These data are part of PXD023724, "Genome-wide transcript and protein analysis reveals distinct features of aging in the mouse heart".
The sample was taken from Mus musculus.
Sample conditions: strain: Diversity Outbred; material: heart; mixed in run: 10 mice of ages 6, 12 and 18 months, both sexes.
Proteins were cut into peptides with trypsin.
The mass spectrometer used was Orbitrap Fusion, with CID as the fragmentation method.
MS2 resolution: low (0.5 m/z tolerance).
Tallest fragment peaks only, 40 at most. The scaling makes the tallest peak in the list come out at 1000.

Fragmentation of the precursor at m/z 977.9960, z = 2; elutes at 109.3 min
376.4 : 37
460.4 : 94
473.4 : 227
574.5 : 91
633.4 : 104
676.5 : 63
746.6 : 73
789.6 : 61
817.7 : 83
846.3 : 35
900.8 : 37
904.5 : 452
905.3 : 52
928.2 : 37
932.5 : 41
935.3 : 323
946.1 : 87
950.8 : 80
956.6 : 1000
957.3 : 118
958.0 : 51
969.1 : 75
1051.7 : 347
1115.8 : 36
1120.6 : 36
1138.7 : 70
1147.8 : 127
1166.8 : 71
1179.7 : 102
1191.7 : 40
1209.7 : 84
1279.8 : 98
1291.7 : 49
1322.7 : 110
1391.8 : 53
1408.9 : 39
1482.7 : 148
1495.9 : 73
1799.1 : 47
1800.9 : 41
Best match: [TMT6plex]-DDSELDFSALC[Carbamidomethyl]PK[TMT6plex]
Probability correct: 99%
Not ruled out: n/a
Molecular formula: C79[13C]8H137N17[15N]2O29S
Cleavages seen: 10 of 12
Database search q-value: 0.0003
Protein: Reticulophagy regulator 1 (Retreg1, Q8VE91)
Protein positions: 262-274
Order not fixed by the main ion series: D1-D2, F7-S8
Annotation: 904.5: b(6) or y(6) | 1051.7: y(7) | 473.4: y(2) | 1482.7: b(11) | 1322.7: b(10) | 633.4: y(3) | 1279.8: y(9) | 460.4: b(2) | 1209.7: b(9) | 817.7: y(5) | 969.1: prec-H2O²⁺ | 746.6: y(4) | 1495.9: y(11) | 1166.8: y(8) | 1138.7: b(8) | 676.5: b(4) | 789.6: b(5) | 1391.8: y(10)-NH3 | 1191.7: b(9)-H2O | 1408.9: y(10) | 376.4: y(1) | 1120.6: b(8)-H2O